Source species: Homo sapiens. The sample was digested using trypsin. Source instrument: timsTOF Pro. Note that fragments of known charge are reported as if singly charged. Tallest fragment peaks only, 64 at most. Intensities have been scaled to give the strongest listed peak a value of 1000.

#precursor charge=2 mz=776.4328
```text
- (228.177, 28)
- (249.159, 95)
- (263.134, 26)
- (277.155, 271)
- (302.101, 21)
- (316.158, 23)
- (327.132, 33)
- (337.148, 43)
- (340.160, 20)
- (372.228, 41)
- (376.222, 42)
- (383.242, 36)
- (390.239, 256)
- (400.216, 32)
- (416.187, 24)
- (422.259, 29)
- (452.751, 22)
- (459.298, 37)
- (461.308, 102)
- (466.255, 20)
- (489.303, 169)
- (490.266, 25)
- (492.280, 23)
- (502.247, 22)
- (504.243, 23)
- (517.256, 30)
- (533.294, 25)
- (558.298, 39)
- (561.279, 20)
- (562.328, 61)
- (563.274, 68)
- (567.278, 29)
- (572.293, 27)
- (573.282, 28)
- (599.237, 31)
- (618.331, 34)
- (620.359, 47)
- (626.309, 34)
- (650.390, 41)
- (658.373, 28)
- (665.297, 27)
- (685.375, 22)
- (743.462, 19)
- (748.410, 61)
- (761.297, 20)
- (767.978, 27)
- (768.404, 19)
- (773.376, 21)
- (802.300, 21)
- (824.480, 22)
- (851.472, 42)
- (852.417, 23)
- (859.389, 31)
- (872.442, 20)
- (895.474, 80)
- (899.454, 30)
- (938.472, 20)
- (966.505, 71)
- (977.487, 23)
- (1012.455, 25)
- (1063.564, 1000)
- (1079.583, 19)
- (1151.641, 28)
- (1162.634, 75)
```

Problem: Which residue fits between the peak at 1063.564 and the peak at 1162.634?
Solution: Gap 99.070: valine (V), residue mass 99.068.

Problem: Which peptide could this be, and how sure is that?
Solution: YLLVPAFQGALTMK (0.99)

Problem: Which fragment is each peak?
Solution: a2 249.16, b2 277.16, b3-H2O 372.23, b3 390.24, b4 489.30, y4 492.28, y7 748.41, y8 895.47, y9 966.51, y10 1063.56, y11 1162.63

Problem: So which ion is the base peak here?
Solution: The peak at m/z 1063.564 is y10: the last 10 residues (PAFQGALTMK), charge 1+.

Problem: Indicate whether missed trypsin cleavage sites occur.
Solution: No missed cleavages.

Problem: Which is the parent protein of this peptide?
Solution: Immunoglobulin-binding protein 1 (IGBP1, P78318), residues 78 to 91.